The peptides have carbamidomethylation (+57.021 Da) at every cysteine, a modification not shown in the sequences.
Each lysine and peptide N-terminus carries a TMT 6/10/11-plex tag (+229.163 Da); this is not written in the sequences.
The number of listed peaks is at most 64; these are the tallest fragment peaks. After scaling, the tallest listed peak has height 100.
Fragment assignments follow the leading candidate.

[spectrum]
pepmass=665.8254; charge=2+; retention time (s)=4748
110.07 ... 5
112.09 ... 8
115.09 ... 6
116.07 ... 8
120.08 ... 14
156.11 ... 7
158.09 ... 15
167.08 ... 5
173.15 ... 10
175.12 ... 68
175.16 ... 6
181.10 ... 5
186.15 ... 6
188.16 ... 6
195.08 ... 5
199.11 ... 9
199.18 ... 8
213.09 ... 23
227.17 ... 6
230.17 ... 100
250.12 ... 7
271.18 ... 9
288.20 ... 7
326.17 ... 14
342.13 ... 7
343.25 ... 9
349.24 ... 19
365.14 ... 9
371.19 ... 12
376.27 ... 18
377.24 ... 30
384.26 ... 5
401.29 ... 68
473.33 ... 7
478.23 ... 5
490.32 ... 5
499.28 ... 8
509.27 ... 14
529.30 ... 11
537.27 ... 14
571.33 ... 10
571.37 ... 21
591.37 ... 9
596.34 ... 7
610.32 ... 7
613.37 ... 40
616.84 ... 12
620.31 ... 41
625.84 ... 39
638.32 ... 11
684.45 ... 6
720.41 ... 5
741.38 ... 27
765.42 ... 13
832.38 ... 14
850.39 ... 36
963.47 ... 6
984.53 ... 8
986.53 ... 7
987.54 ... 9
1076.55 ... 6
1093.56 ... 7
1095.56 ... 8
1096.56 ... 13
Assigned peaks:
230.17 → cleaved tag
175.12 → y1+
401.29 → y3+
620.31 → b3-H3PO4+
613.37 → y5+
377.24 → b1+
349.24 → a1+
158.09 → y1-NH3+
120.08 → immonium F
509.27 → a2+
832.38 → b5-H3PO4+
326.17 → internal PDL
537.27 → b2+
616.84 → precursor-H3PO4++
271.18 → y2-NH3+
112.09 → immonium R-NH3
499.28 → y4-NH3+
288.20 → y2+
596.34 → y5-NH3+
384.26 → y3-NH3+
Peptide call: FCT[Phospho]PDLLR (very high)
Chemical formula: C53[13C]4H93N13[15N]O18PS
Precursor error: +0.5 ppm
Explained intensity: 53%
Backbone bonds with an ion: 6 of 7
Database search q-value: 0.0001

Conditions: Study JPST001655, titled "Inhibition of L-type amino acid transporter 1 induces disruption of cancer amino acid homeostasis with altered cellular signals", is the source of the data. The sample derives from Homo sapiens. Conditions of this sample: material: biliary tract cancer cells; strain: KKU-100; time: 15 min; extract: Fe(III)-IMAC phosphopeptide enrichment. The sample was digested using trypsin. Measurements were performed with Q Exactive as the instrument.